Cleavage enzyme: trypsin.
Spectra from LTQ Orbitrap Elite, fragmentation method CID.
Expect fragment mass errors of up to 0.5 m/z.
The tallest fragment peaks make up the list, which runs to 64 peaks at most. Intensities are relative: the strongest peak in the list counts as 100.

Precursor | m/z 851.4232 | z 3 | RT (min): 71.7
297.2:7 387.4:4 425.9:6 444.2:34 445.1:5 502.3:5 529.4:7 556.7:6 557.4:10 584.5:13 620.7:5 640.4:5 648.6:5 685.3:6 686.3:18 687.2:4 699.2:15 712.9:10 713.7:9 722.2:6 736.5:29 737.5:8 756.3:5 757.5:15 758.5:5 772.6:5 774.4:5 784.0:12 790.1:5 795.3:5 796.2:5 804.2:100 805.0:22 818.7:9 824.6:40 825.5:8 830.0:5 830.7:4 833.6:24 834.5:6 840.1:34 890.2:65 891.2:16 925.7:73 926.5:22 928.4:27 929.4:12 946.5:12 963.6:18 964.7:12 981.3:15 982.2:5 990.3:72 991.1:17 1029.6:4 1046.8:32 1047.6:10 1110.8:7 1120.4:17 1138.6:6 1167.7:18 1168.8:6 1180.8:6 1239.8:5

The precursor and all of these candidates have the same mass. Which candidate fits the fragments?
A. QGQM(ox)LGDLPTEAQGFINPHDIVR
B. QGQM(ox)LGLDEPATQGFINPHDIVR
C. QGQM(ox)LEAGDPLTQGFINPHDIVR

Best fit: C
b and y ions that find a matching peak: 12 for A, 13 for B and 18 for C.

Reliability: almost certain, 99%
Annotated peaks: 804.2: y14^2+, 925.7: y17^2+, 990.3: y18^2+, 890.2: y16^2+, 444.2: b4-NH3, 1046.8: y19^2+, 736.5: y6, 928.4: b9-H2O, 833.6: y7-NH3, 1167.7: y10, 686.3: b6-NH3, 963.6: y8, 1120.4: y20^2+, 981.3: y18-H2O^2+, 757.5: b7-NH3, 699.2: y12^2+, 584.5: y10^2+, 964.7: y8 13C, 929.4: b9-H2O 13C, 946.5: b9, 712.9: b14-H2O^2+, 557.4: b5-NH3, 737.5: y6 13C, 1110.8: y9, 297.2: b3-NH3, 1180.8: b22-H2O^2+, 1168.8: y10 13C, 834.5: y7-NH3 13C, 1138.6: b11-H2O, 425.9: y7^2+, 685.3: b6-H2O, 758.5: b7-NH3 13C, 502.3: y4, 445.1: b4-NH3 13C, 774.4: b7, 648.6: y11^2+, 687.2: b6-NH3 13C, 387.4: y3